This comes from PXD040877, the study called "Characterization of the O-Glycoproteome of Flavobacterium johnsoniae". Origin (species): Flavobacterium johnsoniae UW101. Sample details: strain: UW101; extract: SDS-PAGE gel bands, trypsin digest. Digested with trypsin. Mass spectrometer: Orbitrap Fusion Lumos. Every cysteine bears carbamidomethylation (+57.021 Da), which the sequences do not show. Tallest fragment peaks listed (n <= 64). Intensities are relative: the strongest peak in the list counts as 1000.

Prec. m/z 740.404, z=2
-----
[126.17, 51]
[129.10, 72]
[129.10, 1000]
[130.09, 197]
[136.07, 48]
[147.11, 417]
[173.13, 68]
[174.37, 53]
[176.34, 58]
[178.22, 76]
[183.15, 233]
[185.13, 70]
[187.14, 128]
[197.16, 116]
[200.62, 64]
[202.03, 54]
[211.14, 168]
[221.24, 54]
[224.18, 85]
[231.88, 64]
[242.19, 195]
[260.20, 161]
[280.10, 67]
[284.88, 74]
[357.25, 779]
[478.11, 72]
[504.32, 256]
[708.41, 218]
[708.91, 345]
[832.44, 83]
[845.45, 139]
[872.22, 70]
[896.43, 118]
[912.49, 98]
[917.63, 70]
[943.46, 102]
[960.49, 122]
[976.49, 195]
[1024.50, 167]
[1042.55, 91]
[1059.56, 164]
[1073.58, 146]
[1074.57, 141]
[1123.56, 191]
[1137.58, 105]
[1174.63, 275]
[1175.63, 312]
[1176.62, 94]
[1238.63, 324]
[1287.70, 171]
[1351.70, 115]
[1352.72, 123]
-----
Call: KLTLQNM[Oxidation]MFPLK (75%) or KLTLQNMM[Oxidation]FPLK (25%)
Localization is not certain.
Protein's organism: Flavobacterium johnsoniae; Precursor neutral mass: 1478.793 Da
Peaks accounted for (best match):
129.10 y1-H2O
130.09 y1-NH3
147.11 y1
224.18 b2-H2O
242.19 b2
260.20 y2
357.25 y3
504.32 y4
708.41 p-CH4SO++
708.91 p-CH4SO++ 13C
832.44 y7-CH4SO
845.45 b7
896.43 y7
912.49 b8-CH4SO
960.49 y8-CH4SO
976.49 b8
1024.50 y8
1059.56 b9-CH4SO
1073.58 y9-CH4SO
1123.56 b9
1137.58 y9
1174.63 y10-CH4SO
1175.63 y10-CH4SO 13C
1238.63 y10
1287.70 y11-CH4SO
1351.70 y11